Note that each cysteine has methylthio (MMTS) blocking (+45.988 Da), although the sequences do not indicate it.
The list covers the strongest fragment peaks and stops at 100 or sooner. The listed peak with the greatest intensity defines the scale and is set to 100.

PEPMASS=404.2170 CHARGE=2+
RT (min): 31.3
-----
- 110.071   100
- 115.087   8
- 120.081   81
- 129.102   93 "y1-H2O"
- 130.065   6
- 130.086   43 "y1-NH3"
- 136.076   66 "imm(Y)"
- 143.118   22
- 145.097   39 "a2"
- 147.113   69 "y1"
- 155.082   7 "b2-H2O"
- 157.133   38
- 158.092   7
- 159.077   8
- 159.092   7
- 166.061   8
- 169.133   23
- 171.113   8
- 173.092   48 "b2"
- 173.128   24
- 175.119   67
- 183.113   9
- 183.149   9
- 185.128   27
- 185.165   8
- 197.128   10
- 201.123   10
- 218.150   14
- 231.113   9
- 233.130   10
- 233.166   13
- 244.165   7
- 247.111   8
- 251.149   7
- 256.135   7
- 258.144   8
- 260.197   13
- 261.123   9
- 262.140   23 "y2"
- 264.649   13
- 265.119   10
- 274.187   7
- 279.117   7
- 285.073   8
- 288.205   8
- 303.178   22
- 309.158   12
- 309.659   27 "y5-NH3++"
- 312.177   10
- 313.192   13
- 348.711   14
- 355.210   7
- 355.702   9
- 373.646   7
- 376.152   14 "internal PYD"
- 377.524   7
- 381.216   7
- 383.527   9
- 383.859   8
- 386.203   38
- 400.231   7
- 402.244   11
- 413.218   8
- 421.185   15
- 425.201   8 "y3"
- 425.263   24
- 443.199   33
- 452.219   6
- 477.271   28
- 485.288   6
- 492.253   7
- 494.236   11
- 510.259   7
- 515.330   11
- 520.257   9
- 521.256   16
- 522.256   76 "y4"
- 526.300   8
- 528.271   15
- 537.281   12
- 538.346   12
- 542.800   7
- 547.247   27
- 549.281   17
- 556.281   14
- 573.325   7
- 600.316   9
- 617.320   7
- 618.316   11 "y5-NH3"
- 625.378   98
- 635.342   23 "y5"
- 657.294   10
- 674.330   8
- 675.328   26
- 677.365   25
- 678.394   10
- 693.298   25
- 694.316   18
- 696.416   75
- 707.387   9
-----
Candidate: TAIPYDK - high
Modifications: none; Monoisotopic mass: 806.4174 Da; Precursor mass error: +2.5 ppm; Explained intensity: 28%; Bonds covered: 5 of 6; Protein match: CD302 antigen (Cd302, Q5FVR3); Taxon: Rattus norvegicus; Precursor neutral mass: 806.419 Da

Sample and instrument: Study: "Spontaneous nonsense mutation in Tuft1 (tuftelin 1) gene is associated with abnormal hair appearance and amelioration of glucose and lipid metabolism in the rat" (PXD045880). The analysed material came from Rattus norvegicus. Recorded for this sample: strain: BXH6 recombinant inbred; material: liver; genotype: Tuft1 nonsense mutant. The sample was digested using trypsin. For these measurements the instrument was Orbitrap Exploris 480 and fragmentation was done by HCD.